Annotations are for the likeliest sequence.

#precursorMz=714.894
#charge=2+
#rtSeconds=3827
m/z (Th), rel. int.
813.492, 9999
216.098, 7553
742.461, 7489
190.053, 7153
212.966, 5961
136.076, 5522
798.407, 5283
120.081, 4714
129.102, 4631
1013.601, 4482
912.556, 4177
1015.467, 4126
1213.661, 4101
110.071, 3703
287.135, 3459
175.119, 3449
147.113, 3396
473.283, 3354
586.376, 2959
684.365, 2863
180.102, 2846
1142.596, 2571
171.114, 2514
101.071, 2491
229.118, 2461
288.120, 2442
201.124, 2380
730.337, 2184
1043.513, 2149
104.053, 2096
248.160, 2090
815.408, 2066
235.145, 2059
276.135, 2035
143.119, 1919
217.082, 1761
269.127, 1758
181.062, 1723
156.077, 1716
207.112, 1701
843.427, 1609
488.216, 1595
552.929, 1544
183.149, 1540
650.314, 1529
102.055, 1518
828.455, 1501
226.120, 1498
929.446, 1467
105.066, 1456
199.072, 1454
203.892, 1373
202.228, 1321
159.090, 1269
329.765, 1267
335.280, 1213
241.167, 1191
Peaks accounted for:
y1 +R	175.119
y5	473.283
y6 +L	586.376
y8 +GV	742.461
y9 +A	813.492
y10 +V	912.556
y11 +T	1013.601
b2 +SQ	216.098
b3 +A	287.135
b9	843.427
b2-NH3	199.072
b3-H2O	269.127
imm. Q	101.071
imm. E	102.055
Match: SQAETVAGVLGAVAR
Conf.: 0.99
Mods: none; Matched intensity: 34%; Bonds covered: 9 of 14; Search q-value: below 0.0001; Source protein: KN motif and ankyrin repeat domains 3 (KANK3, E1BNU3); Protein positions: 582-596; Species: Bos taurus; Measured neutral mass: 1427.773 Da

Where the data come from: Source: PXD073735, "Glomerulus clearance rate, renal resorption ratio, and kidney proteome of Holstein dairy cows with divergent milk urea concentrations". This one is from Bos taurus. The sample: strain: German Holstein; material: kidney cortex and medulla; medium: total mixed ration, 15% crude protein. Digestion was done with trypsin. Instrument: Q Exactive HF.